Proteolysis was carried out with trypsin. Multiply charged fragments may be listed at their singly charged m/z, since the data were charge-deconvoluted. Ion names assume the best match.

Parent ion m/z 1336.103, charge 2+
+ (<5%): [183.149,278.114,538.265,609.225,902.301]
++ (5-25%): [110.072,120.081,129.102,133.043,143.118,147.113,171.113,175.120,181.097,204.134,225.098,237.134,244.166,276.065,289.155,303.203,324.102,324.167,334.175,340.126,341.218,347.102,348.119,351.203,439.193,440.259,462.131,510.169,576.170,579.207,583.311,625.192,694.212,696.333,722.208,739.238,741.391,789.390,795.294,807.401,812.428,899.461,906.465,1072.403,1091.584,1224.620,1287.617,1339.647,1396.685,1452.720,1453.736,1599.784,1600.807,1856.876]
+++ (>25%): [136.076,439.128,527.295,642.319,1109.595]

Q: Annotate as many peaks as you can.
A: imm. H at 110.072, imm. F at 120.081, y1-H2O at 129.102, imm. C(cam) at 133.043, imm. Y at 136.076, a2 at 143.118, y1 at 147.113, b2 at 171.113, y2 at 204.134, int SH at 225.098, int HV at 237.134, int C[Carbamidomethyl]D at 276.065, int NY at 278.114, y3 at 303.203, int YC[Carbamidomethyl] at 324.102, int SHV at 324.167, b3 at 334.175, int DSH at 340.126, int C[Carbamidomethyl]DA at 347.102, int YC[Carbamidomethyl]D at 439.128, int VDSH at 439.193, y4 at 440.259, int C[Carbamidomethyl]DAD at 462.131, int YC[Carbamidomethyl]DA at 510.169, y5 at 527.295, int NYFL at 538.265, int PLSAVD at 583.311, b5 at 609.225, y6 at 642.319, y7 at 741.391, b7 at 795.294, y8 at 812.428, y9 at 899.461, b9 at 1072.403, y11-H2O at 1091.584, y11 at 1109.595, y12 at 1224.620, y13 at 1339.647, y14 at 1452.720, y15 at 1599.784

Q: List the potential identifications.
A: AVYC[Carbamidomethyl]DADNYFLDDPLSAVDSHVGK
Match probability: 0.99

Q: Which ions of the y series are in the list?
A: y1, y2, y3, y4, y5, y6, y7, y8, y9, y11, y12, y13, y14 and y15.

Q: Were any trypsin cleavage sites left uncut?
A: None were missed.

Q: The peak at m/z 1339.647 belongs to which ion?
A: For m/z 1339.647, the assignment is y13: the last 13 residues (DDPLSAVDSHVGK), charge 1+.

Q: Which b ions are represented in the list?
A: b2, b3, b5, b7 and b9.